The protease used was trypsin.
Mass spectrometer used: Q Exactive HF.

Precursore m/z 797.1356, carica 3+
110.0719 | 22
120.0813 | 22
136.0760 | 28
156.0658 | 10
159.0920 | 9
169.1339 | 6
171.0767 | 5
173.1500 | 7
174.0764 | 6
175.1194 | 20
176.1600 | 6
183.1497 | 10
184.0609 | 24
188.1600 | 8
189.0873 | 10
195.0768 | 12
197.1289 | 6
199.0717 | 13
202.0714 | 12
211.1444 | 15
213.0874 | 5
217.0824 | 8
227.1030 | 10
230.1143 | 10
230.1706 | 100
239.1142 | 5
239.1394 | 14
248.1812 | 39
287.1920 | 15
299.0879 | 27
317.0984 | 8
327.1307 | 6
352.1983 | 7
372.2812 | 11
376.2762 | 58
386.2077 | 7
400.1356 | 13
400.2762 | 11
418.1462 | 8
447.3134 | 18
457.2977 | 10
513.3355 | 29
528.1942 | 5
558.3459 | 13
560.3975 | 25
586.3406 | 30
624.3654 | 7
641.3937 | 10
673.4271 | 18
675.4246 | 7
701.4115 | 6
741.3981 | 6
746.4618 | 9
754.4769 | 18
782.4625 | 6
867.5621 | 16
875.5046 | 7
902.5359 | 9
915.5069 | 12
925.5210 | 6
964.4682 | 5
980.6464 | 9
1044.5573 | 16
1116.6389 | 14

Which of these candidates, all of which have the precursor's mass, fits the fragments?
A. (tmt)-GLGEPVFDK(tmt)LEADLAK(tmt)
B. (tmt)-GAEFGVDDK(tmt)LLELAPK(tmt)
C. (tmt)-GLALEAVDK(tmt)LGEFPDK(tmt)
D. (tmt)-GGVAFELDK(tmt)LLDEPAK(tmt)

A, which is (tmt)-GLGEPVFDK(tmt)LEADLAK(tmt). Compare the matched b and y ions: 16 for A, 2 for B, 3 for C and 3 for D.

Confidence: very strong, 99%
Interpreted peaks:
ion	m/z
imm. F	120.08
cleaved tag	230.17
b1	287.19
a2	372.28
y1	376.28
b2	400.28
y2	447.31
b3	457.30
a4	558.35
y3	560.40
b4	586.34
y8 2+	673.43
y4	675.42
b9 2+	701.41
y5	746.46
b6	782.46
y6	875.50
y12 2+	902.54
b13 2+	915.51
b8	1044.56